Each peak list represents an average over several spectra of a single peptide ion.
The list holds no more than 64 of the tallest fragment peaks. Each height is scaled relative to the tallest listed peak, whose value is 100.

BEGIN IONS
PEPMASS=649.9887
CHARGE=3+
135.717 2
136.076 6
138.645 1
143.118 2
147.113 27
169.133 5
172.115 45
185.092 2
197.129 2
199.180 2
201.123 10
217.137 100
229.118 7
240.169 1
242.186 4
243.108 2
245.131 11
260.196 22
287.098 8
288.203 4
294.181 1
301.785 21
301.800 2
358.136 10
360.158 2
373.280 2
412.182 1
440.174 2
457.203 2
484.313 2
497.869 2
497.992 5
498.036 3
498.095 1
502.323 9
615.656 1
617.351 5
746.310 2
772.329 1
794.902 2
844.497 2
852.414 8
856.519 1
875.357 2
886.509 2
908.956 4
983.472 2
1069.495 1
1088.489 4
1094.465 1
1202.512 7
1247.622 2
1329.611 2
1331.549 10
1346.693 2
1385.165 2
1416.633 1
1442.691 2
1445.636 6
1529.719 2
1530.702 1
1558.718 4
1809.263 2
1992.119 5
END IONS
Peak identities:
147.11 → y1
201.12 → LD-CO internal
217.14 → a2
229.12 → LD internal
242.19 → y2-H2O
243.11 → GNA internal
245.13 → b2
260.20 → y2
287.10 → DGN internal
358.14 → DGNA internal
360.16 → b3
373.28 → y3
484.31 → y4-H2O
502.32 → y4
617.35 → y5
794.90 → y14++
852.41 → y15++
908.96 → y16++
1247.62 → y10
1346.69 → y11
Best candidate: MLDGNAVMDRLDDELLK
Assignment confidence: 0.99
PTMs: none | Chemical formula: C81H138N22O29S2 | Monoisotopic mass: 1946.9441 Da | Intensity explained: 57%

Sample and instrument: The sample material stems from Escherichia coli. Acquired with HCD fragmentation.